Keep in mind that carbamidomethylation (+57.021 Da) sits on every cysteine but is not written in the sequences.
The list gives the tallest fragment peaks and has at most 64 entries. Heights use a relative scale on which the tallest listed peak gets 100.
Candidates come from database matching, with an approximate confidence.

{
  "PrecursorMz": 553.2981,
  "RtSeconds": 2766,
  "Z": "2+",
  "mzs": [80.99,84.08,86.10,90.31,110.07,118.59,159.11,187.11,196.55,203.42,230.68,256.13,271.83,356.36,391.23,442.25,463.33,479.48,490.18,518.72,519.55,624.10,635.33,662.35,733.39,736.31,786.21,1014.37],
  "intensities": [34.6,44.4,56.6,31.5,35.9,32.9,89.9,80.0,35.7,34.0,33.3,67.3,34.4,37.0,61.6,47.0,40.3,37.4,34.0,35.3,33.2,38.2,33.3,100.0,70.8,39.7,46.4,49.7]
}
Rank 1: VSSVAPSSPFK (0.90)
Modifications: none; Formula: C50H80N12O16; Calculated mass: 1104.5815 Da; Error: +0.1 ppm; Intensity explained: 39%
Ions assigned: y6 (662.35); a2 (159.11); b2 (187.11); y7 (733.39); b3-H2O (256.13); y3 (391.23); K-NH3 immonium (84.08)

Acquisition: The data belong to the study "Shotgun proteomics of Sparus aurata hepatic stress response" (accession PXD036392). The biological material was derived from Sparus aurata. The sample: material: liver; trial: net handling; time: 45 days. Peptides were produced with trypsin as the protease. Instrument | Q Exactive.